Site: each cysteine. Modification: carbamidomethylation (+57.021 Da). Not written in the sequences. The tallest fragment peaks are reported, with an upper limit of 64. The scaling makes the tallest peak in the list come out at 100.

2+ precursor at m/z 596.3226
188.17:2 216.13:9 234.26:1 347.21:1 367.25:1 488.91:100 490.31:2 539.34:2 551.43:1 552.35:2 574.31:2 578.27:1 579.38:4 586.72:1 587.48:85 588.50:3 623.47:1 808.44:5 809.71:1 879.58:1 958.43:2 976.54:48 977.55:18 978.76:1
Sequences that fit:
- NTPAGQYLISK - very strong, 99%
Modifications: none | Molecular formula: C53H86N14O17 | Cleavages seen: 4 of 10 | Organism: Thermaerobacillus caldiproteolyticus | Observed mass: 1190.631 Da
Peak identities: 488.91 y9(2+) | 587.48 parent-H2O(2+) | 976.54 y9 | 977.55 y9 iso1 | 216.13 b2 | 808.44 y7 | 539.34 y10(2+) | 188.17 a2 | 347.21 y3

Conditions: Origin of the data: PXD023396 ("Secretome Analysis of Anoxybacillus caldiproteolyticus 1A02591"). Origin (species): Thermaerobacillus caldiproteolyticus. Cleavage enzyme: trypsin. The spectra come from LTQ Orbitrap Elite, and fragmentation was by CID. Low-resolution MS/MS; allow 0.5 m/z on fragment masses.